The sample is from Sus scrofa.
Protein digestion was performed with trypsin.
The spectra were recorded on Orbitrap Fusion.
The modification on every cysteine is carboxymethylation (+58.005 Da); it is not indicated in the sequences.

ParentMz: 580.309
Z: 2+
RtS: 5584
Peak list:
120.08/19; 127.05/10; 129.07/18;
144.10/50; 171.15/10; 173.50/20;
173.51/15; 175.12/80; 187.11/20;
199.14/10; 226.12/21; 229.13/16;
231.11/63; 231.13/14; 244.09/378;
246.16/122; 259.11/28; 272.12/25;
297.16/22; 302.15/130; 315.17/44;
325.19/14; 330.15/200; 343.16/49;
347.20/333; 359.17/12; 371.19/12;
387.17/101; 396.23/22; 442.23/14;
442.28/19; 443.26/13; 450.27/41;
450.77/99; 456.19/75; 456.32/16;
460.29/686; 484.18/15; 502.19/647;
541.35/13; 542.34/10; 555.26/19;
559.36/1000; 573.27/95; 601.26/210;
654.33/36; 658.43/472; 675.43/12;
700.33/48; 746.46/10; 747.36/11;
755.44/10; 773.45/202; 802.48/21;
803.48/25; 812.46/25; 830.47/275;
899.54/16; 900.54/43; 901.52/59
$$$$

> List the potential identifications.
(-17.03)-QFAGDVVLTAR, probability 0.99

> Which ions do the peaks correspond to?
175.12 = y1 +R; 246.16 = y2 +A; 347.20 = y3 +T; 460.29 = y4 +L; 559.36 = y5 +V; 658.43 = y6 +V; 773.45 = y7 +D; 830.47 = y8 +G; 901.52 = y9 +A; 259.11 = b2 +(-17.03)-QF; 330.15 = b3 +A; 387.17 = b4 +G; 502.19 = b5 +D; 601.26 = b6 +V; 700.33 = b7 +V; 229.13 = y2-17; 442.28 = y4-18; 443.26 = y4-17; 541.35 = y5-18; 755.44 = y7-18; 812.46 = y8-18; 484.18 = b5-18; 231.11 = a2; 302.15 = a3; 359.17 = a4; 573.27 = a6; 129.07 = int(AG); 171.15 = int(VV-28); 199.14 = int(VV); 244.09 = int(AGD); 272.12 = int(GDV); 343.16 = int(AGDV); 371.19 = int(GDVV); 120.08 = F immonium

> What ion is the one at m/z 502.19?
What appears at m/z 502.19 is b5, namely the first 5 residues (QFAGD), charge 1+.

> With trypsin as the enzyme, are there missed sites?
None present.

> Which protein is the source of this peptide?
Carbonyl reductase [NADPH] 1 (CBR1, Q28960), residues 28 to 38; the same sequence is also encoded elsewhere (other genes: 12).

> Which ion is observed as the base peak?
The peak at m/z 559.36 belongs to y5, i.e. the last 5 residues (VLTAR), charge 1+.